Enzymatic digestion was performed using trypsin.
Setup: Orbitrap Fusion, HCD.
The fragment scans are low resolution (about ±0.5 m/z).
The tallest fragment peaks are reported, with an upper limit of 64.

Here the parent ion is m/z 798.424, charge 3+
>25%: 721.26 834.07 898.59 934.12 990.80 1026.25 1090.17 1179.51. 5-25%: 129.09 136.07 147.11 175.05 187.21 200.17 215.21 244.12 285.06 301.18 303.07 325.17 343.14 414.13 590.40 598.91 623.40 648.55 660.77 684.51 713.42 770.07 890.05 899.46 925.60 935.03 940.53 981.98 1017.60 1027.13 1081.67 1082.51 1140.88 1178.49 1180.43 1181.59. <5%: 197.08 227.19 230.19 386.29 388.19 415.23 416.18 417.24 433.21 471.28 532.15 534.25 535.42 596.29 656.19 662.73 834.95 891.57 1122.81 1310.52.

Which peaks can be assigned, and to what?
| m/z | ion |
|---|---|
| 175.05 | y1 |
| 433.21 | y4 |
| 596.29 | y5 |
| 598.91 | y10^2+ |
| 713.42 | y12^2+ |
| 770.07 | y13^2+ |
| 834.07 | y14^2+ |
| 898.59 | y15^2+ |
| 934.12 | y16^2+ |
| 990.80 | y17^2+ |
| 1026.25 | y18^2+ |
| 1090.17 | y19^2+ |
| 1140.88 | y20^2+ |
| 343.14 | b3 |
| 414.13 | b4 |
| 416.18 | y4-NH3 |
| 1178.49 | y10-H2O |
| 197.08 | b2-H2O |
| 325.17 | b3-H2O |
| 187.21 | a2 |
| 386.29 | a4 |
| 940.53 | a9 |
| 981.98 | y17-NH3^2+ or y17-H2O^2+ |
| 1179.51 | y10-NH3 or b11-H2O |
| 136.07 | imm. Y |

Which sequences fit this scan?
* LTQALAEQLTKPARFEYSNGR (prob. 99%)

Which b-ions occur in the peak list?
b3 and b4.

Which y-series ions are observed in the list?
y1, y4, y5, y10, y12, y13, y14, y15, y16, y17, y18, y19 and y20.